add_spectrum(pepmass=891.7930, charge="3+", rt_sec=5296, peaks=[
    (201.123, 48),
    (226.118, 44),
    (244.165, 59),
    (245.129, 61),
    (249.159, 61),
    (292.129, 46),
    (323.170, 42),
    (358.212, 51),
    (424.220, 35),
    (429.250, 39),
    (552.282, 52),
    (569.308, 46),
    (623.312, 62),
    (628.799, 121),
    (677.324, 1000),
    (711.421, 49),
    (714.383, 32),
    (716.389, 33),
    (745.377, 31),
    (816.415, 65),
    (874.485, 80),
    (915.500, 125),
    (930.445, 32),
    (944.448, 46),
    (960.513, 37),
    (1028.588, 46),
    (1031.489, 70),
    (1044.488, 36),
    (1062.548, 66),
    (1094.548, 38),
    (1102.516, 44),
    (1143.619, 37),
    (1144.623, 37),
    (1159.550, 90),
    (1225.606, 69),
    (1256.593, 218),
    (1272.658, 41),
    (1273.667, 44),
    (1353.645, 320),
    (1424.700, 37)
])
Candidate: YLSSVLASAPFLAPPGASSYAAGAGGYK (confidence 90%)
Backbone bonds with an ion: 11 of 27
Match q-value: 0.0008
From protein: Proline-rich protein 12 (Prr12, E9PYL2)
Position in protein: 586-613
Order taken from the database: Y1-V5, L6-L12, S19-A21, G23-A24, G25-K28
Annotated peaks: internal LS at 201.123, internal PGA at 226.118, internal PF at 245.129, a2 at 249.159, internal APPG at 323.170, internal PFL at 358.212, y4 at 424.220, internal APFL at 429.250, y6 at 552.282, y7 at 623.312, y14++ at 628.799, y15++ at 677.324, b7-H2O at 716.389, y10 at 944.448, y11 at 1031.489, y23++ at 1062.548, y12 at 1102.516, y13 at 1159.550, y14 at 1256.593, y15 at 1353.645, y16 at 1424.700
Probable co-eluting peptide: MSFGEIEEDAYQEDLGFSLGHLGK (3+), giving y7 at 711.421, y9 at 915.500, y10 at 1028.588, y11 at 1143.619, y12 at 1272.658

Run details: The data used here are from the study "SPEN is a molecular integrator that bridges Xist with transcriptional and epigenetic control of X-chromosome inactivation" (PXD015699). In terms of species, the sample is from Mus musculus. Experimental condition: material: nuclear extract; extract: GFP-trap immunoprecipitate. Enzymatic digestion was performed using trypsin. The instrument in this experiment was Q Exactive HF-X; ions were fragmented by HCD.